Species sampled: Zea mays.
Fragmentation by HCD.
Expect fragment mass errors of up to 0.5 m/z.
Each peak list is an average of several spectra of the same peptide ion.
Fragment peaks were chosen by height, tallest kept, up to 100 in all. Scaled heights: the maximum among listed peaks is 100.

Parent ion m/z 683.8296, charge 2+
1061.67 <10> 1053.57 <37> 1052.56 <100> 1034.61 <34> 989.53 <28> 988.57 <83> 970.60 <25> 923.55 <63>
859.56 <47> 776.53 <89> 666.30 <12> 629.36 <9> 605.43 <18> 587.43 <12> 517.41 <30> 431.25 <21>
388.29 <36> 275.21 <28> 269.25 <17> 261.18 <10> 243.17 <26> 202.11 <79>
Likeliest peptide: NSIEM[Oxidation]TASELQK [almost certain, 99%]
Chemical formula: C55H95N15O23S | Intensity explained: 58%
Peak labels: 202.11: b2; 275.21: y2; 388.29: y3; 517.41: y4; 587.43: y5-NH3; 776.53: y7; 923.55: y8; 1052.56: y9; 1053.57: y9 iso1